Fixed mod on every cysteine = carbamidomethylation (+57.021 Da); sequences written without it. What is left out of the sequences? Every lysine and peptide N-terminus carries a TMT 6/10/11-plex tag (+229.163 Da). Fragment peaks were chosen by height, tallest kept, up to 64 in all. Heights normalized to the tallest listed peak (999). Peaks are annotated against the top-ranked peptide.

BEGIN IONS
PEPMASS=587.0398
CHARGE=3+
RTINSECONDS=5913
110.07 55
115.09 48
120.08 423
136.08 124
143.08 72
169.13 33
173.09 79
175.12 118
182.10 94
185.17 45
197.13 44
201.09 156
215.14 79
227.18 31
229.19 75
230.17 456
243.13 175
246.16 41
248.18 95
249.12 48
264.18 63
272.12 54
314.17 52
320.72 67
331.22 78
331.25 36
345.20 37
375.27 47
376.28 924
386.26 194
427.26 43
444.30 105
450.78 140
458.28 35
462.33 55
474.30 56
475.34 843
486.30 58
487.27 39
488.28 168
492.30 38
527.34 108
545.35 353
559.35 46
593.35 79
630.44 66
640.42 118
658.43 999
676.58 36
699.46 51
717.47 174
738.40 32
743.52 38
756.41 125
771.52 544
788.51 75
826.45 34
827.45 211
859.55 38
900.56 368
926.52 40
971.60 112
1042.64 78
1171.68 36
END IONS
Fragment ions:
m/z 658.43: b4
m/z 376.28: y1
m/z 475.34: y2
m/z 771.52: b5
m/z 230.17: tag ion
m/z 900.56: b6
m/z 545.35: b3
m/z 243.13: int(LE)
m/z 717.47: y4
m/z 201.09: int(EA)
m/z 640.42: b4-H2O
m/z 971.60: b7
m/z 527.34: b3-H2O
m/z 444.30: b2
m/z 215.14: int(LT)
m/z 173.09: int(EA-CO)
m/z 1042.64: b8
m/z 331.22: b1
m/z 788.51: y5
m/z 143.08: int(AA)
m/z 630.44: a4
m/z 272.12: int(EAA)
m/z 314.17: int(LEA)
m/z 699.46: y4-H2O
m/z 115.09: int(AA-CO)
m/z 197.13: int(LT-H2O)
m/z 427.26: int(LLEA)
m/z 743.52: a5
m/z 859.55: y6
m/z 1171.68: b9
m/z 227.18: int(LL)
Sequence: TLTLLEAAELVK
P(correct): 99%
Modifications: only the fixed ones; Molecular formula: C75[13C]8H145N15[15N]2O23; Calculated mass: 1758.0908 Da; Error: +3.8 ppm; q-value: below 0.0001; Source protein: Large ribosomal subunit protein bL12 (rplL, Q31QK6); Position in protein: 14-25; Taxon: Synechococcus elongatus; Neutral mass: 1758.098 Da; Residues whose order the peaks leave open: none

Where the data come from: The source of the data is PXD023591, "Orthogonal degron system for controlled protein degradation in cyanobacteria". Origin (species): Synechococcus elongatus PCC 7942 = FACHB-805. Sample details: strain: PCC 7942; method: TMT labelling, nanoLC-MS/MS Q Exactive HF-X, HCD DDA; mixed conditions: uninduced, 2 h induced, 4 h induced degron system (3 replicates each). The proteins were cleaved with trypsin.